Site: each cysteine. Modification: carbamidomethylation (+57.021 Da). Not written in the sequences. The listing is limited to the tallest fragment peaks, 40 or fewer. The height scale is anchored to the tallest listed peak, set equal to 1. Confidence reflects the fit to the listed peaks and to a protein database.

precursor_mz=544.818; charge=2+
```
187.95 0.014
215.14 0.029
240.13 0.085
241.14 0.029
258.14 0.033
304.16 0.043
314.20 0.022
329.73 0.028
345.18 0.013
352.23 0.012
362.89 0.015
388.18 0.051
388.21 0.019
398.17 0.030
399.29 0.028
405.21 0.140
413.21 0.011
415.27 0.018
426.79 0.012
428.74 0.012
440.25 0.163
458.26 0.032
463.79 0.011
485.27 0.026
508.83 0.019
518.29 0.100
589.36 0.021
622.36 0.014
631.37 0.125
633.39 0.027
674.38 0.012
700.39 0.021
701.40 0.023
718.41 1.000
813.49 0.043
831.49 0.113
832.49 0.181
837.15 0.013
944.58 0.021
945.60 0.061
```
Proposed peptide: [Carbamyl]-TLISILTER (confidence 0.90)
Modified residues: carbamylation on the N-terminus | Intensity explained: 74% | Bond coverage: 7 of 8 | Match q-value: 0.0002 | From protein: Annexin A3 (ANXA3, A0AC11B6B5) | Protein positions: 40-48 | Taxon: Ovis aries | Order not fixed by the main ion series: E8-R9
Peaks accounted for:
240.13 b2-H2O
258.14 b2
304.16 y2
388.18 y3-NH3
405.21 y3
440.25 b4-H2O
458.26 b4
463.79 y8-H2O++
518.29 y4
631.37 y5
700.39 y6-H2O
718.41 y6
813.49 y7-H2O
831.49 y7
944.58 y8

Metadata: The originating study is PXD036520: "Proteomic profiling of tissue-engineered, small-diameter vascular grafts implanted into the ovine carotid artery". The sample derives from Ovis aries. Enzymatic digestion was performed using trypsin. The peptides were measured on timsTOF Pro.